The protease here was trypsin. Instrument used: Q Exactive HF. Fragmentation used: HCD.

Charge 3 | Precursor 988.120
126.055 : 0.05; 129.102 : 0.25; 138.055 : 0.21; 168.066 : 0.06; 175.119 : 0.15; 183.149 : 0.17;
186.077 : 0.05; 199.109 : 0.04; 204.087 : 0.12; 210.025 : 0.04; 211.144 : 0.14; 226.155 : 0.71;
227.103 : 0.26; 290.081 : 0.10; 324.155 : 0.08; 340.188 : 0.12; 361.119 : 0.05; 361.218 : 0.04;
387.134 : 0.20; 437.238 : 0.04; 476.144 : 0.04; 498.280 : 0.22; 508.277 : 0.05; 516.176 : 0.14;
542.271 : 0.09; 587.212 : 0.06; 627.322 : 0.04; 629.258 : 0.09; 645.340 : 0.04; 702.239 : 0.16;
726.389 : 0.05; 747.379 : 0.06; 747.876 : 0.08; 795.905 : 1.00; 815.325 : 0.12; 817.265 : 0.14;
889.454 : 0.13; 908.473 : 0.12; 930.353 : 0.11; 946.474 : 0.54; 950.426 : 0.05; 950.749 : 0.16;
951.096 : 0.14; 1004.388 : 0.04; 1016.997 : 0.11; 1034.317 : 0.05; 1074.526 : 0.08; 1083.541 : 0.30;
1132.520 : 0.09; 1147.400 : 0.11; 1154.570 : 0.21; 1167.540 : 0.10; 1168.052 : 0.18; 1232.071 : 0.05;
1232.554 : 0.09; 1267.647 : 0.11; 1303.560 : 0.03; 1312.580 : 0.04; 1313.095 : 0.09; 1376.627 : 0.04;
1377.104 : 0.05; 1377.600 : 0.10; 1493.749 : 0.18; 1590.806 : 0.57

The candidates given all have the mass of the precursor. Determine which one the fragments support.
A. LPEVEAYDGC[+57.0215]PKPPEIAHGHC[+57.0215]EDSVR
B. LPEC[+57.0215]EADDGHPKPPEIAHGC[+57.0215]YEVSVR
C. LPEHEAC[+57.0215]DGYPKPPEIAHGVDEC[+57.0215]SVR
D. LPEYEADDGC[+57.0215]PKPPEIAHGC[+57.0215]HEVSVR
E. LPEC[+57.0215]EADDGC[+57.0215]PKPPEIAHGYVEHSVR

(E)
The number of matched b and y ions is 5 for A, 12 for B, 5 for C, 6 for D and 27 for E.

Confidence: 99%
Peak identities: {"y1": 175.119, "y3": 361.218, "y4": 498.280, "y5": 627.322, "y6": 726.389, "y7": 889.454, "y8": 946.474, "y9": 1083.541, "y9^2": 542.271, "y10": 1154.570, "y11": 1267.647, "y13": 1493.749, "y13^2": 747.379, "y14": 1590.806, "y14^2": 795.905, "y16^2": 908.473, "y18^2": 1016.997, "y19^2": 1074.526, "y21^2": 1167.540, "y22^2": 1232.071, "y24^2": 1376.627, "y25^3": 950.426, "b2": 211.144, "b3": 340.188, "b5": 629.258, "b7": 815.325, "b8": 930.353, "b10": 1147.400, "y23-NH3^2": 1303.560, "a2": 183.149, "int. PE-CO": 199.109, "int. PK": 226.155, "int. PE": 227.103, "int. EC[+57.0215]": 290.081, "int. PPE": 324.155, "int. C[+57.0215]EA": 361.119, "int. PEC[+57.0215]": 387.134, "int. PPEI": 437.238, "int. C[+57.0215]EAD": 476.144, "int. PPEIA": 508.277, "int. PEC[+57.0215]E": 516.176, "int. PEC[+57.0215]EA": 587.212, "int. PPEIAH": 645.340, "int. PEC[+57.0215]EAD": 702.239, "y13^2 iso1": 747.876, "y21^2 iso1": 1168.052}